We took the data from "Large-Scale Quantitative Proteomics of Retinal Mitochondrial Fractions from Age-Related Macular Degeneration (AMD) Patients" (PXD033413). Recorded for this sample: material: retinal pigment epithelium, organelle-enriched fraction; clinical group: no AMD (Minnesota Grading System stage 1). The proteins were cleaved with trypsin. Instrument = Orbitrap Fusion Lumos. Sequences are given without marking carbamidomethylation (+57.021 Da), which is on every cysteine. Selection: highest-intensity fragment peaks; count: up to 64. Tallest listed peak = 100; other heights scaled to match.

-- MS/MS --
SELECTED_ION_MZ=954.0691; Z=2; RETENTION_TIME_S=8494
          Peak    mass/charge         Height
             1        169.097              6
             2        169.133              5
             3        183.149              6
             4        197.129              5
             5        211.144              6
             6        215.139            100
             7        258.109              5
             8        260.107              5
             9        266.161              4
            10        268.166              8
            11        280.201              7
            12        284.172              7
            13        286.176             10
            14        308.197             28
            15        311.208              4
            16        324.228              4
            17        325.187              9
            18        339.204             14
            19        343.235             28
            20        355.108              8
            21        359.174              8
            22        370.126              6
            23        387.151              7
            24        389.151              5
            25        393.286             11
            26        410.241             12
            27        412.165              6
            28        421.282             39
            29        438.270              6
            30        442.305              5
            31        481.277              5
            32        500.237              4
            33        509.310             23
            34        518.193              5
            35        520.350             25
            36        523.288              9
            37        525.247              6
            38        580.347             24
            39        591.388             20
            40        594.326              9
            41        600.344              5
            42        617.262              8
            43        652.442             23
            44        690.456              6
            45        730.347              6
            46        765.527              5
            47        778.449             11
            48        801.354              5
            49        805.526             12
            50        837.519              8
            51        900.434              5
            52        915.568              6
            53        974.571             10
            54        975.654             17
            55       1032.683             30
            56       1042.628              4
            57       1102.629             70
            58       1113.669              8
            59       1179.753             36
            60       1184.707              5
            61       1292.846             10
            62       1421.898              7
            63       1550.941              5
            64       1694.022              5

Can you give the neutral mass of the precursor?
Mass (neutral) 1906.124 Da, computed as (m/z − 1.00728) × 2.

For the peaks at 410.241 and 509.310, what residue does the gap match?
The residue mass of valine (V) is 99.068, which matches the gap of 99.069.

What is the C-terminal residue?
The residue is valine (V).

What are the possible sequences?
- APAVAVAPTPVQPPIIVAPV (99%)

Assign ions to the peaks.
[(215.139, "y2"), (286.176, "y3"), (805.526, "y8"), (169.097, "b2"), (339.204, "b4"), (410.241, "b5"), (509.310, "b6"), (580.347, "b7"), (778.449, "b9"), (974.571, "b11"), (1102.629, "b12"), (197.129, "y2-H2O"), (268.166, "y3-H2O"), (1550.941, "y16-H2O"), (311.208, "a4"), (308.197, "internal PPI"), (324.228, "internal PII"), (325.187, "internal PVQ"), (421.282, "internal PPII"), (438.270, "internal PAVAV"), (520.350, "internal PPIIV"), (523.288, "internal PTPVQ"), (591.388, "internal PPIIVA")]

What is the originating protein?
Ribosome-binding protein 1 (RRBP1, Q9P2E9), residues 102 to 121.

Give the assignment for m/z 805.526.
m/z 805.526 corresponds to y8, i.e. the last 8 residues (PPIIVAPV), charge 1+.

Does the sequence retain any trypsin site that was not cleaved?
Count: 0.